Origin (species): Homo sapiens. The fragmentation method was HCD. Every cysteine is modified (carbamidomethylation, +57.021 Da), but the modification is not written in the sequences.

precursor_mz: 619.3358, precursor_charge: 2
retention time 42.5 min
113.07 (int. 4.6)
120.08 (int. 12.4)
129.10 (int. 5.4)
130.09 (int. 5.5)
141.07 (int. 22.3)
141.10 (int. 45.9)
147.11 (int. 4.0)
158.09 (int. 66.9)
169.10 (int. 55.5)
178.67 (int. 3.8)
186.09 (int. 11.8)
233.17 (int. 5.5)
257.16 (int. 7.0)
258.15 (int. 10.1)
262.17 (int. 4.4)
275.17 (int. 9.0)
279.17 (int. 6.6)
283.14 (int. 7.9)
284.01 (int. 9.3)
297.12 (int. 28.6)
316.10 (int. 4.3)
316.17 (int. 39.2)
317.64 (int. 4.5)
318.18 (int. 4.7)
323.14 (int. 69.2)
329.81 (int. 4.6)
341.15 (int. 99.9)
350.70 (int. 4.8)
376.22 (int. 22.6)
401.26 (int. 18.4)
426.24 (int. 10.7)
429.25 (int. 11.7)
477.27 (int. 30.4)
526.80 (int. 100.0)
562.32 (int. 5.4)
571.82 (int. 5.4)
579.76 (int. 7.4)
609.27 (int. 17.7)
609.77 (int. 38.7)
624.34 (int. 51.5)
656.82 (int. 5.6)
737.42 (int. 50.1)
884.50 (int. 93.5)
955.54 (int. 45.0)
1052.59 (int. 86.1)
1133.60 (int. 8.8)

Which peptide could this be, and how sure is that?
#1 NAPAFLFTTQK (high, 99%)

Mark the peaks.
{"147.11": "y1", "275.17": "y2", "376.22": "y3", "477.27": "y4", "624.34": "y5", "737.42": "y6", "884.50": "y7", "955.54": "y8", "1052.59": "y9", "526.80": "y9++", "562.32": "y10++", "186.09": "b2", "283.14": "b3", "129.10": "y1-H2O", "130.09": "y1-NH3", "257.16": "y2-H2O", "258.15": "y2-NH3", "158.09": "a2", "141.10": "internal-AP-CO", "169.10": "internal-AP", "316.17": "internal-PAF", "429.25": "internal-PAFL", "120.08": "immonium F"}

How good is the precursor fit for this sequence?
The expected m/z is 619.3324, making the error +5.5 ppm.